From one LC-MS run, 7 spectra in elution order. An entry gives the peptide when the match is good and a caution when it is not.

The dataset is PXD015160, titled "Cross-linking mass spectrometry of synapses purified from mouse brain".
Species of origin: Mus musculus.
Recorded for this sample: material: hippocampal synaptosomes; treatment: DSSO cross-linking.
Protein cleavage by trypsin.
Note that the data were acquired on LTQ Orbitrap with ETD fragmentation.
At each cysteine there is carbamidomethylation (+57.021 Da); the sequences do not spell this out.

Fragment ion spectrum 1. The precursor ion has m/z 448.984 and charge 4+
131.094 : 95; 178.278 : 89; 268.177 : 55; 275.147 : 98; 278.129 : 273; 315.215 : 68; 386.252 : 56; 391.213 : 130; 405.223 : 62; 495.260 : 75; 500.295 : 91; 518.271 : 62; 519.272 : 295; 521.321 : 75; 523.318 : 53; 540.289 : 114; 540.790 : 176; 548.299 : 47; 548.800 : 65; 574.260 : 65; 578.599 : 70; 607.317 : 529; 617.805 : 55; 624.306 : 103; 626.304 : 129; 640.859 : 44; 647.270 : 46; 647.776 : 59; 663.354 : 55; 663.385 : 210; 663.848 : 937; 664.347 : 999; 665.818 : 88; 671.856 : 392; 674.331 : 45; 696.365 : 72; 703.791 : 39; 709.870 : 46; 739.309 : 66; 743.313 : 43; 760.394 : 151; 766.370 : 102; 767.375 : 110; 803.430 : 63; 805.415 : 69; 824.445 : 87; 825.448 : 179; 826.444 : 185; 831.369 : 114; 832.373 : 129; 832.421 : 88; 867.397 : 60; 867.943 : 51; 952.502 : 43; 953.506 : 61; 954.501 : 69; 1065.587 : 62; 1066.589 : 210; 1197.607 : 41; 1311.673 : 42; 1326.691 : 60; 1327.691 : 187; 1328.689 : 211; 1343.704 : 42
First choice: GDRGTISTSSRPVSTSGK
Confidence: 0.90
Other possibilities: none
Peak annotations:
- 131.094: z1
- 275.147: z3
- 495.260: z10++
- 696.365: z14++
- 709.870: c14++
- 760.394: c15++
- 805.415: c8
- 832.421: c17++

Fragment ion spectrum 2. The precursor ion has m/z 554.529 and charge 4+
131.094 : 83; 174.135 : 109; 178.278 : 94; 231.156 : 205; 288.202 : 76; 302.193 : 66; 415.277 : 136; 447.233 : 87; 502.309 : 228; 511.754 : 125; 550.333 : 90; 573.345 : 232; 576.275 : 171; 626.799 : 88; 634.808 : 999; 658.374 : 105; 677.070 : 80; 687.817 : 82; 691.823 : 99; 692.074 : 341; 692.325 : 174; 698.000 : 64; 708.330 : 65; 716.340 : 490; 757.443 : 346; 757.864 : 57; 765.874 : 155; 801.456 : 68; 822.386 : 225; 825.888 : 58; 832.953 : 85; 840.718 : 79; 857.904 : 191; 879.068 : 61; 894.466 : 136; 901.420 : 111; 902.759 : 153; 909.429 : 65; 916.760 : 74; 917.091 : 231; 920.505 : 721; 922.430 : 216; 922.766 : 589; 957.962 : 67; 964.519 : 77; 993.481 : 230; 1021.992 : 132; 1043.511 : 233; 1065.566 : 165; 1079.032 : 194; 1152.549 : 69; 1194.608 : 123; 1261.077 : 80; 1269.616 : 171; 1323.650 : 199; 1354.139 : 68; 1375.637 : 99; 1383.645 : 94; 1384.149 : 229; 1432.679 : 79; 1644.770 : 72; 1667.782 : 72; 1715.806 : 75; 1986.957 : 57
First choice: RGAISAEVYTEEDAASYVRK
Confidence: 0.99
Other possibilities: none
Peak annotations:
- 131.094: z1
- 174.135: c1
- 231.156: c2
- 288.202: z2+H
- 302.193: c3
- 415.277: c4
- 447.233: z8++
- 502.309: c5
- 511.754: z9++
- 550.333: z4+H
- 573.345: c6
- 576.275: z10++
- 626.799: z11++
- 708.330: z12++
- 757.864: z13++
- 801.456: c8
- 822.386: z14++
- 857.904: z15++
- 894.466: z8+H
- 901.420: z16++
- 957.962: z17++
- 964.519: c9
- 993.481: z18++
- 1021.992: z19++
- 1043.511: c19++
- 1065.566: c10
- 1152.549: z10+H
- 1194.608: c11
- 1323.650: c12
- 1644.770: z14+H
- 1667.782: c16
- 1715.806: z15+H
- 1986.957: z18+H

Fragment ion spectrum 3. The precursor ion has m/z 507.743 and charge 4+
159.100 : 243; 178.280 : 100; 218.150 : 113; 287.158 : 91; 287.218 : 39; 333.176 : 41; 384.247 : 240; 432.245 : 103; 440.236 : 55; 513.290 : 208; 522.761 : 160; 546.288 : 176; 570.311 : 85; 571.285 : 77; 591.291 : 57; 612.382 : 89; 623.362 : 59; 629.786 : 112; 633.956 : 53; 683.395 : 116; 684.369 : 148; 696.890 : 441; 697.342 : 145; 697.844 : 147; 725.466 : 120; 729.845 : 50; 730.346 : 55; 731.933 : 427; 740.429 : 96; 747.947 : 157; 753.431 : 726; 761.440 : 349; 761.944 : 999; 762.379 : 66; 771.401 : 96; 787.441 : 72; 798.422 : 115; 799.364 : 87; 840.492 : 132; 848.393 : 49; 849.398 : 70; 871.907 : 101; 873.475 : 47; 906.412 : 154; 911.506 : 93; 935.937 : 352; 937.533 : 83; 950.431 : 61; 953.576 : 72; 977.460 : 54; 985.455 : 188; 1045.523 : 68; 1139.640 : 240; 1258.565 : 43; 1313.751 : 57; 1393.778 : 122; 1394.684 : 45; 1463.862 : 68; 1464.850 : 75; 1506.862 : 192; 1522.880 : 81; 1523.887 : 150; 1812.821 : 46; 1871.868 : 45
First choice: LSDVNCAAHLCSLFHQR
Confidence: 0.99
Other possibilities: none
Peak annotations:
- 159.100: z1
- 218.150: c2
- 287.158: z2
- 333.176: c3
- 432.245: c4
- 440.236: y3
- 522.761: z8++
- 546.288: c5
- 571.285: z4
- 591.291: z9++
- 629.786: c11++
- 684.369: z5
- 729.845: c13++
- 730.346: c13++ iso1
- 771.401: z6
- 799.364: z13++
- 848.393: c8
- 871.907: c15++
- 906.412: z15++
- 935.937: c16++
- 985.455: c9
- 1045.523: z8+H
- 1258.565: c11
- 1812.821: z15+H

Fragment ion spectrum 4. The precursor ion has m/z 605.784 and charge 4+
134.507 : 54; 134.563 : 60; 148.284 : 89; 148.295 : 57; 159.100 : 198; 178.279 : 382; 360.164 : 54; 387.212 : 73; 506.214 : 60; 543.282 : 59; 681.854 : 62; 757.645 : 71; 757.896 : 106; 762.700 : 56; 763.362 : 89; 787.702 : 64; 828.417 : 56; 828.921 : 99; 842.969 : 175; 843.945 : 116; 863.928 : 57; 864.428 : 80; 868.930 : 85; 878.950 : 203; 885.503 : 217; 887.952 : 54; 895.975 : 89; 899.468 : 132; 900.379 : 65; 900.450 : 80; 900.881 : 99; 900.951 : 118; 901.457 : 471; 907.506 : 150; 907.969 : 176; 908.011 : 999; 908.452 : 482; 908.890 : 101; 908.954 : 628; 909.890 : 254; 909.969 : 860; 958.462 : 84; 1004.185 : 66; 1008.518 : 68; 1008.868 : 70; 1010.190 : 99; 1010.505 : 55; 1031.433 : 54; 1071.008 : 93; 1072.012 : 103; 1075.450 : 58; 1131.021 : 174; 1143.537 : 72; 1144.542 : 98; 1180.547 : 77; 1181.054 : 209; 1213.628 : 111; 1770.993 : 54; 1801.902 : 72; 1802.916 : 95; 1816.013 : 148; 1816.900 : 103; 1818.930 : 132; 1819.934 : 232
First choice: RCGDDDPLELPEGTSFRVDNK
Confidence: 0.60
Other possibilities: none
Peak annotations:
- 360.164: z3
- 506.214: c4
- 900.951: z16++
- 958.462: z17++
- 1008.518: z9+H
- 1075.450: c9
- 1801.902: z16+H
- 1802.916: z16+H iso1
- 1816.900: y16

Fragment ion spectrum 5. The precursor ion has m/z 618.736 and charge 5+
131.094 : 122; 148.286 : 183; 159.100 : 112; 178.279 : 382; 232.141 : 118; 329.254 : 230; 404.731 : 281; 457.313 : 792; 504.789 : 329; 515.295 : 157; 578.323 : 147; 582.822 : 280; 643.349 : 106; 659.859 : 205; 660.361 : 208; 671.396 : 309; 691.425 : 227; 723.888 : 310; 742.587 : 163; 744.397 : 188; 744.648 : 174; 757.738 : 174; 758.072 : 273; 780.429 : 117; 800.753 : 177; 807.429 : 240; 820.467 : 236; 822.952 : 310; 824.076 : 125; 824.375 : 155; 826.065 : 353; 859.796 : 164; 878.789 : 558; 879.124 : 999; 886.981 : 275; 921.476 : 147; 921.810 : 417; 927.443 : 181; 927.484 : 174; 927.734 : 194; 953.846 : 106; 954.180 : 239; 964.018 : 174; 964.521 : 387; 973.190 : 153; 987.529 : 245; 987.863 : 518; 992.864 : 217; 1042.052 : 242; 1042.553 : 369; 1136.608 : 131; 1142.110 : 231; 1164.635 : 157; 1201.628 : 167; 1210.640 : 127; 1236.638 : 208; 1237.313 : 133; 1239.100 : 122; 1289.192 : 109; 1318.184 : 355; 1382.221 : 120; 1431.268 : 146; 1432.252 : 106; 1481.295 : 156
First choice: VIVQHPETVGSGPQLFQTFTVHRSPVTK
Confidence: 0.99
Other possibilities: none
Peak annotations:
- 131.094: z1
- 232.141: z2
- 329.254: c3
- 404.731: z7++
- 457.313: c4
- 504.789: z9++
- 515.295: z5
- 578.323: z10++
- 582.822: c11++
- 659.859: c13++
- 660.361: c13++ iso1
- 671.396: z6
- 691.425: c6
- 723.888: c14++
- 757.738: z21+++
- 758.072: z21+++ iso1
- 780.429: c15++
- 800.753: z22+++
- 807.429: c22+++
- 820.467: c7
- 822.952: z14++
- 878.789: z24+++
- 879.124: z24+++ iso1
- 886.981: z15++
- 921.476: z25+++
- 921.810: z25+++ iso1
- 953.846: c26+++
- 954.180: c26+++ iso1
- 964.018: z17++
- 964.521: z17++ iso1
- 987.529: c27+++
- 987.863: c27+++ iso1
- 1042.052: c19++
- 1042.553: c19++ iso1
- 1142.110: c21++
- 1164.635: c11
- 1210.640: c22++

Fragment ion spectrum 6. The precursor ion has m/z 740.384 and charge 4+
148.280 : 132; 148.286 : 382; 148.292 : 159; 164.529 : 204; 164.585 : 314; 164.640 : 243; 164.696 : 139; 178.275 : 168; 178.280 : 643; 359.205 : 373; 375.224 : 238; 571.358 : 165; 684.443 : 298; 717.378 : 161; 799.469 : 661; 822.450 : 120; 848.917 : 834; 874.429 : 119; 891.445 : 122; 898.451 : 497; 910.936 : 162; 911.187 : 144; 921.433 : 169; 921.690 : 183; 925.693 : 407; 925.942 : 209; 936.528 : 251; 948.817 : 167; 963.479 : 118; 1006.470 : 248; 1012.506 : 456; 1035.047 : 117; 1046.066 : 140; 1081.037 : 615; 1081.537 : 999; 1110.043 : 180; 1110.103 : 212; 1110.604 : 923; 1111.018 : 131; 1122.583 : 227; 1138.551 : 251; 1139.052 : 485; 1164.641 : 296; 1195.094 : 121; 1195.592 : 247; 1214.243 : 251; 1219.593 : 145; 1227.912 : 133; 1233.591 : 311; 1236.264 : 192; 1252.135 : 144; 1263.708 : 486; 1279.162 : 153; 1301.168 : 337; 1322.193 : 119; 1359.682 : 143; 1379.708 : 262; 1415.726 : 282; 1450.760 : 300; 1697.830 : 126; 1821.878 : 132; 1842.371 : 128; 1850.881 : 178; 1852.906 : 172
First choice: VSDDILGSSDRPGSGVHVEVHDLLVDIK
Confidence: 0.90
Other possibilities: none
Peak annotations:
- 359.205: z3
- 375.224: y3
- 571.358: z5
- 684.443: z6
- 717.378: c7
- 799.469: z7
- 822.450: z15++
- 848.917: c17++
- 891.445: c9
- 898.451: c18++
- 936.528: z8
- 1006.470: c10
- 1012.506: c20++
- 1035.047: z19++
- 1081.037: c21++
- 1081.537: c21++ iso1
- 1138.551: c22++
- 1139.052: c22++ iso1
- 1164.641: z10
- 1195.094: c23++
- 1195.592: c23++ iso1
- 1263.708: z11
- 1301.168: c25++

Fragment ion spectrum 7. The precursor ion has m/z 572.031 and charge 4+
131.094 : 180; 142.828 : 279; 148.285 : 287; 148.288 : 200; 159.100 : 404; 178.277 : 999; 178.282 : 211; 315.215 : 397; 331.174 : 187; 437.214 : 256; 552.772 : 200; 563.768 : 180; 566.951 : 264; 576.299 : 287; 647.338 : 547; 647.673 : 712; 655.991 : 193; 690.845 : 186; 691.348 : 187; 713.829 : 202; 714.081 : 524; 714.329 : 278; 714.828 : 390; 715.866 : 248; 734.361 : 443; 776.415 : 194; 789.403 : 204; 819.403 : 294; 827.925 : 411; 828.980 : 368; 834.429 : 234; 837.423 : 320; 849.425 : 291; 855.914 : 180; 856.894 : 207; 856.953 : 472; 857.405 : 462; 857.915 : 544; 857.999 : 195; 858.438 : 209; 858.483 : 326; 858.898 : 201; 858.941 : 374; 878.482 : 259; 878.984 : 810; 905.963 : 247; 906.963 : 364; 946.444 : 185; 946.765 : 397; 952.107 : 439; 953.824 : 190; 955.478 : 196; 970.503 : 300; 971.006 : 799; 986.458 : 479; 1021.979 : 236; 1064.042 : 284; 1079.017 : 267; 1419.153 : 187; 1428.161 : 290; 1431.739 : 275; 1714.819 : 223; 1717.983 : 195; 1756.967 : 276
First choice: HGNIHLSAPCIYSEVM[Oxidation]EALK
Confidence: 0.90
Other possibilities: none
Peak annotations:
- 131.094: z1
- 315.215: z3
- 552.772: c10++
- 576.299: c5
- 690.845: c12++
- 691.348: c12++ iso1
- 734.361: c13++
- 776.415: c7
- 819.403: z7
- 855.914: z15++
- 986.458: c17++
- 1021.979: c18++